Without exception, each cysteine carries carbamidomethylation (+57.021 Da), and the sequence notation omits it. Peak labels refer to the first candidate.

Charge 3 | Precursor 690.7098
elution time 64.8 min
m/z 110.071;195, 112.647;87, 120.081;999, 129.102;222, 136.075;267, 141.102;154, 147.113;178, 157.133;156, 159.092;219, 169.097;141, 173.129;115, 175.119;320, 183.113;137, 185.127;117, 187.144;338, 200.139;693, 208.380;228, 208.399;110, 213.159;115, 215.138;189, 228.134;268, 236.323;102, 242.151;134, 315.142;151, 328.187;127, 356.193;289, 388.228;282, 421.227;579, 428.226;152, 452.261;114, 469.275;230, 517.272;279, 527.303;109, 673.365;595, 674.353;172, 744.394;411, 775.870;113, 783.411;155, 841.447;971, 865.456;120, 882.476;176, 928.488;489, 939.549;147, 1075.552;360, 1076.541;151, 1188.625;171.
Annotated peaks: 120.081 (imm(F)); 841.447 (y9); 200.139 (a2); 673.365 (y7); 421.227 (y9²⁺); 928.488 (y10); 744.394 (y8); 1075.552 (y11); 175.119 (y1); 356.193 (b3); 388.228 (y4); 517.272 (y5); 228.134 (b2); 469.275 (b4); 159.092 (imm(W)); 882.476 (b7); 1188.625 (y12); 783.411 (b6); 141.102 (int PA-CO); 428.226 (int QLW); 315.142 (int WQ); 169.097 (int PA); 242.151 (int IQ); 865.456 (b7-NH3); 213.159 (int VL)
Sequence: NIQLWQVLFSPAGVEGGVR (99%)
Calculated monoisotopic mass: 2069.1058 Da
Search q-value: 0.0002
Order not shown by the fragments: N1-I2, W5-Q6, G13-V14, G16-V18

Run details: The digesting enzyme was trypsin. These are HCD spectra acquired on Q Exactive.